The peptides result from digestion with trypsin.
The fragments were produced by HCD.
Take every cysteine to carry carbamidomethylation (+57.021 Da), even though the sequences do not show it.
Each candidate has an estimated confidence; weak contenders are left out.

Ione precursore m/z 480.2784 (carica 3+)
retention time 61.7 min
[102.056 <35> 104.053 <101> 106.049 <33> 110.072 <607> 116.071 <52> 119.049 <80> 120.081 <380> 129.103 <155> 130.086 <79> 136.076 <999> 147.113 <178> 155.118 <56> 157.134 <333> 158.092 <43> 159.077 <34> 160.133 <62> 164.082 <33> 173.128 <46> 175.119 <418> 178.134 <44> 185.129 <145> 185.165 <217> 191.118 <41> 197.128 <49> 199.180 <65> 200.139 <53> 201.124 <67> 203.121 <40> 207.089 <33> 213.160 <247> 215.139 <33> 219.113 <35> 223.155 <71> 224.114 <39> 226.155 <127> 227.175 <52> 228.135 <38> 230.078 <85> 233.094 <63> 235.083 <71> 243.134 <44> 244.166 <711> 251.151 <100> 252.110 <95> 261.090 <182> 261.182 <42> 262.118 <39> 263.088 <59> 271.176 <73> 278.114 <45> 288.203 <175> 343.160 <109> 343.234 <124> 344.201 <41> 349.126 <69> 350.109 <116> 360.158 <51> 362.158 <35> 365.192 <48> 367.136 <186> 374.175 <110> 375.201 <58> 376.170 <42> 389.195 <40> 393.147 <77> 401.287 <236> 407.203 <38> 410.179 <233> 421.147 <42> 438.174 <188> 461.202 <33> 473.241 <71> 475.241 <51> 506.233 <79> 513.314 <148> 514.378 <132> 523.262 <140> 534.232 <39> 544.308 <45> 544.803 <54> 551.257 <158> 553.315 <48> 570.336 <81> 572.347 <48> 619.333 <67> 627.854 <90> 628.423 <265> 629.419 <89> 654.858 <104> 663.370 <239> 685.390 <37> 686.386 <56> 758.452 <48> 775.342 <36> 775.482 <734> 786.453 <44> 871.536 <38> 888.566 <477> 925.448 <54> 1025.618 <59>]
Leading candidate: LADNHLFNLLIR
Estimated probability: 99%
Formula: C66H107N19O17
Theoretical neutral mass: 1437.8092 Da
Error: +2.9 ppm
Bond coverage: 11 of 11
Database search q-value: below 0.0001
Observed mass: 1437.813 Da
Assigned peaks: [(775.482, "y6"), (110.072, "imm H"), (888.566, "y7"), (175.119, "y1"), (120.081, "imm F"), (157.134, "a2"), (628.423, "y5"), (663.370, "y11²⁺"), (401.287, "y3"), (438.174, "ADNH internal"), (367.136, "DNH internal"), (288.203, "y2"), (551.257, "b5"), (513.314, "y8²⁺"), (185.129, "b2"), (523.262, "a5"), (514.378, "y4"), (654.858, "y11-NH3²⁺"), (251.151, "HL internal"), (252.110, "NH internal"), (627.854, "y10²⁺"), (230.078, "DN internal"), (570.336, "y9²⁺"), (271.176, "y2-NH3"), (223.155, "HL-CO internal"), (619.333, "y10-NH3²⁺"), (199.180, "LL-CO internal"), (1025.618, "y8"), (375.201, "LFN internal"), (925.448, "b8"), (200.139, "NL-CO internal"), (227.175, "LL internal"), (365.192, "NHL internal"), (758.452, "y6-NH3"), (158.092, "y1-NH3"), (534.232, "b5-NH3"), (224.114, "NH-CO internal"), (262.118, "FN internal"), (228.135, "NL internal"), (871.536, "y7-NH3")]